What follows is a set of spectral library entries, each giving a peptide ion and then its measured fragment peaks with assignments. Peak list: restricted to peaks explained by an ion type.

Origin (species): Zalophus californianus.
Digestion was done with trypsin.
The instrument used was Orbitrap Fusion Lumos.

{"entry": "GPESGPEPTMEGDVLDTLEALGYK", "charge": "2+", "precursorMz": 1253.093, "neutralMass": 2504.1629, "ions": [[181.0967, 20, "internal PT-H2O"], [199.1075, 29, "internal PT"], [227.1019, 78, "internal PE"], [242.1142, 10, "internal SGP"], [284.1238, 65, "b(3)"], [310.1753, 27, "y(2)"], [343.1600, 20, "a(4)"], [353.1438, 16, "b(4)-H2O"], [367.1973, 83, "y(3)"], [371.1562, 40, "b(4)"], [410.1663, 30, "b(5)-H2O"], [428.1785, 17, "b(5)"], [480.2813, 65, "y(4)"], [507.2144, 14, "b(6)-H2O"], [551.3198, 72, "y(5)"], [631.2380, 42, "internal PTMEGD"], [636.2629, 41, "b(7)-H2O"], [654.2719, 58, "b(7)"], [680.3555, 50, "y(6)"], [793.4393, 28, "y(7)"], [834.3669, 18, "b(9)-H2O"], [894.4919, 87, "y(8)"], [926.4555, 47, "y(17)^2"], [965.3975, 18, "b(10)-H2O"], [1009.5184, 64, "y(9)"], [1122.6016, 66, "y(10)"], [1221.6667, 40, "y(11)"], [1244.0665, 18, "p-H2O^2"], [1284.5110, 25, "b(13)"], [1336.7013, 16, "y(12)"], [1383.5558, 17, "b(14)"], [1393.7133, 82, "y(13)"], [1522.7648, 67, "y(14)"], [1653.7827, 31, "y(15)"], [1754.8220, 20, "y(16)"], [1851.8912, 100, "y(17)"]]}
Confidence: 99%

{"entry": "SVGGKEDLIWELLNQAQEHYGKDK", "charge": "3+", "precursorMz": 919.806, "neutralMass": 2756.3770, "ions": [[159.0918, 64, "Imm-W"], [159.1129, 79, "a(2)"], [186.1237, 14, "internal GK"], [187.1077, 22, "b(2)"], [228.1342, 6, "internal LN"], [243.1088, 9, "internal NQ"], [244.1301, 7, "b(3)"], [262.1409, 19, "y(2)"], [316.1299, 28, "internal WE"], [358.1617, 9, "internal EDL"], [372.1881, 6, "internal GGKE"], [429.2172, 14, "internal IWE"], [447.2581, 31, "y(4)"], [471.2472, 7, "internal EDLI"], [486.2509, 9, "internal HYGK"], [540.2791, 7, "b(6)-H2O"], [543.2887, 15, "b(10)^2"], [558.2895, 11, "b(6)"], [593.2944, 6, "y(5)-NH3"], [607.8088, 20, "b(11)^2"], [610.3232, 29, "y(5)"], [659.3185, 10, "y(11)^2"], [659.8192, 11, "y(11)^2 isotope"], [673.3160, 13, "b(7)"], [729.3635, 6, "y(6)-H2O"], [747.3814, 37, "y(6)"], [768.3853, 8, "b(8)-H2O"], [772.3943, 7, "y(13)^2"], [786.4001, 39, "b(8)"], [858.4155, 12, "y(7)-H2O"], [876.4230, 23, "y(7)"], [881.4719, 9, "b(9)-H2O"], [899.4846, 100, "b(9)"], [921.4584, 8, "y(15)-NH3^2"], [986.4788, 10, "y(8)-H2O"], [1004.4864, 20, "y(8)"], [1057.5143, 12, "y(9)-H2O"], [1058.5029, 9, "y(9)-NH3"], [1075.5223, 50, "y(9)"], [1085.5566, 27, "b(10)"], [1185.5715, 8, "y(10)-H2O"], [1186.5630, 20, "y(10)-NH3"], [1196.6028, 7, "b(11)-H2O"], [1203.5812, 16, "y(10)"], [1214.6138, 42, "b(11)"], [1277.6422, 6, "y(22)-NH3^2"], [1300.6106, 20, "y(11)-NH3"], [1317.6239, 63, "y(11)"], [1327.6954, 17, "b(12)"], [1412.6805, 6, "y(12)-H2O"], [1413.6895, 11, "y(12)-NH3"], [1430.7100, 30, "y(12)"], [1526.7686, 9, "y(13)-NH3"], [1543.7882, 13, "y(13)"], [1544.7992, 16, "y(13) isotope"], [1672.8356, 7, "y(14)"], [1858.9165, 7, "y(15)"], [1859.9244, 11, "y(15) isotope"]]}
Confidence: 99%

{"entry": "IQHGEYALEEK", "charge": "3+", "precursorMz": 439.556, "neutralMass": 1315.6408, "ions": [[129.1025, 91, "y(1)-H2O"], [130.0866, 60, "y(1)-NH3"], [136.0760, 100, "Imm-Y"], [147.1133, 85, "y(1)"], [258.1459, 61, "y(2)-H2O"], [276.1564, 47, "y(2)"], [306.1208, 15, "internal HGE-H2O"], [324.1307, 21, "internal HGE"], [379.2079, 14, "b(3)"], [387.1894, 60, "y(3)-H2O"], [405.1995, 27, "y(3)"], [436.2331, 10, "b(4)"], [487.1945, 9, "internal HGEY"], [518.2838, 50, "y(4)"], [538.2602, 10, "y(9)^2"], [565.2758, 35, "b(5)"], [589.3221, 41, "y(5)"], [593.2830, 10, "y(10)-H2O^2"], [593.7808, 18, "y(10)-NH3^2"], [728.3411, 16, "b(6)"], [752.3838, 15, "y(6)"], [799.3756, 20, "b(7)"], [938.4500, 22, "y(8)"]]}
Confidence: 99%

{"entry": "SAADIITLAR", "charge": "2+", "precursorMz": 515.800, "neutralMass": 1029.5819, "ions": [[131.0810, 62, "a(2)"], [141.0654, 2, "b(2)-H2O"], [143.0811, 3, "internal AA"], [157.1331, 2, "internal LA-CO"], [158.0924, 2, "y(1)-NH3"], [159.0759, 71, "b(2)"], [175.1185, 17, "y(1)"], [185.1279, 2, "internal LA"], [187.0709, 5, "internal AD"], [197.1278, 2, "internal IT-H2O"], [199.1800, 11, "internal II-CO"], [212.1026, 3, "b(3)-H2O"], [215.1387, 4, "internal IT"], [227.1753, 6, "internal II"], [229.1273, 3, "y(2)-NH3"], [230.1134, 16, "b(3)"], [246.1558, 6, "y(2)"], [258.1082, 6, "internal AAD"], [300.1554, 8, "internal ADI"], [327.1299, 6, "b(4)-H2O"], [342.2122, 4, "y(3)-NH3"], [345.1403, 35, "b(4)"], [359.2404, 9, "y(3)"], [371.1918, 2, "internal AADI"], [428.2512, 2, "y(8)-NH3^2"], [430.2298, 7, "a(5)"], [440.2141, 4, "b(5)-H2O"], [443.2580, 4, "y(4)-NH3"], [458.2246, 7, "b(5)"], [460.2879, 57, "y(4)"], [555.3624, 2, "y(5)-H2O"], [556.3495, 3, "y(5)-NH3"], [573.3724, 100, "y(5)"], [686.4559, 48, "y(6)"], [801.4825, 63, "y(7)"], [854.5073, 2, "y(8)-H2O"], [872.5203, 69, "y(8)"], [943.5572, 2, "y(9)"]]}
Confidence: 99%

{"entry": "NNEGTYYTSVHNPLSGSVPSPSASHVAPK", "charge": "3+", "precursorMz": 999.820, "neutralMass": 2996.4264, "ions": [[212.0664, 11, "b(2)-NH3"], [229.0929, 24, "b(2)"], [244.1650, 10, "y(2)"], [315.2024, 5, "y(3)"], [324.1669, 3, "internal SVH"], [341.1090, 8, "b(3)-NH3"], [358.1358, 13, "b(3)"], [381.2133, 24, "internal VPSP"], [438.2060, 3, "internal SVHN"], [447.2449, 18, "y(9)^2"], [480.2157, 5, "internal PSASH"], [551.3328, 4, "y(5)"], [579.2878, 7, "internal PSASHV"], [638.3580, 7, "y(6)"], [709.4060, 3, "y(7)"], [796.4301, 4, "y(8)"], [893.4808, 25, "y(9)"], [980.5071, 11, "y(10)"], [1059.5471, 7, "y(11)-H2O"], [1077.5667, 100, "y(11)"], [1176.6361, 5, "y(12)"], [1263.6704, 3, "y(13)"], [1266.5385, 5, "b(11)"], [1363.5500, 5, "b(12)-NH3"], [1380.5708, 7, "b(12)"], [1407.7214, 6, "y(15)"], [1617.8510, 11, "y(17)"]]}
Confidence: 99%